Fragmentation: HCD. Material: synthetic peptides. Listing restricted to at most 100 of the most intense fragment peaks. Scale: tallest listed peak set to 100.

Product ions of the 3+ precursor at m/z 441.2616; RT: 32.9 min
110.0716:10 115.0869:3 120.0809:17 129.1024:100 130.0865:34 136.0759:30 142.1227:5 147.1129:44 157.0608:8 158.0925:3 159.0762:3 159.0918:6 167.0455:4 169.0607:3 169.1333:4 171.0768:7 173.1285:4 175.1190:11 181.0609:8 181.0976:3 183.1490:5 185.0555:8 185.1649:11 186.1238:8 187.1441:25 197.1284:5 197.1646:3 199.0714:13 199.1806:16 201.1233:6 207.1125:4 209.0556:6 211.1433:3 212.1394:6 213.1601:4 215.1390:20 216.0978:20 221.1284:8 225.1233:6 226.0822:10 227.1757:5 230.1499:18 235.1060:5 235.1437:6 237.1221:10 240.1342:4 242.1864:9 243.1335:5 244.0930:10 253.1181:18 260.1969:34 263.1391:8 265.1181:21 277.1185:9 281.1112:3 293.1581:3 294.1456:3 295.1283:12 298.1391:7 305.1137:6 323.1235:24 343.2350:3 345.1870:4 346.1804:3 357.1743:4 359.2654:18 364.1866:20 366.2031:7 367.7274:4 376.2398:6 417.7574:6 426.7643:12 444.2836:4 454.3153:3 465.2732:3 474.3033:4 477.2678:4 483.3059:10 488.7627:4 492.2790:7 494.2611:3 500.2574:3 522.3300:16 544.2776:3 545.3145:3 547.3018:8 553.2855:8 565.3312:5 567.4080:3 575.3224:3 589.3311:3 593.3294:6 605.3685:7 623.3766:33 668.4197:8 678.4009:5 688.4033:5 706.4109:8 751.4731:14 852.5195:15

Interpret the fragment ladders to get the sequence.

Precursor record: m/z 441.2616 | charge 3+ | neutral mass 1320.763 Da.

y ladder from the C-terminus, baseline water + proton = 19.018:
y1 147.1129: +128.0951 = K
y2 260.1969: +113.0840 = L/I
y3 359.2654: +99.0685 = V
y4 522.3300: +163.0646 = Y
y5 623.3766: +101.0466 = T
y6 751.4731: +128.0965 = K
y7 852.5195: +101.0464 = T
Subtract the last y ion from the whole peptide (MH+): 469.25 = a gap of unknown composition

Reading from the N-terminal end, the b series starts at a proton (1.007):
b2 244.0930: +243.0857 = perhaps D + Q, or E + N, or G + W (order unknown)
b3 357.1743: +113.0813 = L/I

Given the precursor mass, the b ion at 357.1743 and the y ion at 852.5195 break bonds that are 113.08 apart: L/I

Result: <gap 243.0857>LLTKTYVLK, incomplete where a mass is shown. L is written for L/I.

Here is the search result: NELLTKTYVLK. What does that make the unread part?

NE weighs 243.086, for the gap of 243.0857.
Its calculated mass is 1320.765 Da, and the precursor gives 1320.763.

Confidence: 0.99
Labelled peaks:
129.1024	y_1-H2O
130.0865	y_1-NH3
136.0759	immonium Y
147.1129	y_1
216.0978	a_2
226.0822	b_2-H2O
242.1864	y_2-H2O
244.0930	b_2
260.1969	y_2
343.2350	int LTK
357.1743	b_3
359.2654	y_3
364.1866	int TYV
367.7274	y_6-NH3^2+
376.2398	y_6^2+
417.7574	y_7-H2O^2+
426.7643	y_7^2+
444.2836	int LTKT
474.3033	y_8-H2O^2+
477.2678	int TYVL
483.3059	y_8^2+
492.2790	int KTYV
494.2611	int TKTY
522.3300	y_4
605.3685	y_5-H2O
623.3766	y_5
751.4731	y_6
852.5195	y_7